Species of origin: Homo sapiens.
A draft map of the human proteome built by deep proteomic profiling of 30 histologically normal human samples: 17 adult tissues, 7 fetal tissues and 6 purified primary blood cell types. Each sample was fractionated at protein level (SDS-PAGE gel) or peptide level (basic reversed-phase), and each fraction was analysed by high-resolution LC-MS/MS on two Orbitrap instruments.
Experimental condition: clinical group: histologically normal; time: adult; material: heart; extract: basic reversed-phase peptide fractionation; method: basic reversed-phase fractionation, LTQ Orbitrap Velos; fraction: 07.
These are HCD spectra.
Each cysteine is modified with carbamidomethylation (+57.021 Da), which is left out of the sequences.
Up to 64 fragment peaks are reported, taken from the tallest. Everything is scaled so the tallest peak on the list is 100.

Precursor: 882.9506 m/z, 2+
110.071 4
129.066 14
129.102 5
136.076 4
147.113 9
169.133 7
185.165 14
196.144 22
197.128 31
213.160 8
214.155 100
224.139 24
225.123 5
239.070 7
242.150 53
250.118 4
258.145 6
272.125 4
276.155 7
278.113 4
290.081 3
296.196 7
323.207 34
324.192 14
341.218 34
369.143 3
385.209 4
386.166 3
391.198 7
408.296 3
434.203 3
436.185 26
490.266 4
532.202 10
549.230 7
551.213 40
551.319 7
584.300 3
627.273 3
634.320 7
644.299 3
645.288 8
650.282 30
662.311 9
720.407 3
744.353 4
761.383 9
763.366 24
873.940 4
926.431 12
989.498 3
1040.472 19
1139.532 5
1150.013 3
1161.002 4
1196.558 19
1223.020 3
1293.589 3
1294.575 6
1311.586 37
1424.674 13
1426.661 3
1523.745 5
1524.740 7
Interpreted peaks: y1-H2O 129.102, imm Y 136.076, y1 147.113, internal IV-CO 185.165, internal IV 213.160, a2 214.155, b2-H2O 224.139, b2-NH3 225.123, b2 242.150, internal NY-CO 250.118, y2-H2O 258.145, internal DGV 272.125, y2 276.155, internal NY 278.113, internal CE 290.081, b3-H2O 323.207, b3-NH3 324.192, b3 341.218, internal VIDG 385.209, internal DGVN 386.166, internal NYL 391.198, internal GVNY 434.203, y3 436.185, internal VNYL 490.266, y4 551.213, b5-H2O 551.319, y5 650.282, y6 763.366, precursor-H2O++ 873.940, y7 926.431, y8 1040.472, y9 1139.532, y10 1196.558, y11-H2O 1293.589, y11 1311.586, y12 1424.674, y13 1523.745, y13 M+1 1524.740
Putative IDs:
#1 QIVIDGVNYLVDCEK (confidence 99%)
Theoretical neutral mass: 1763.8764 Da; Precursor mass error: +5.8 ppm; Explained intensity: 77%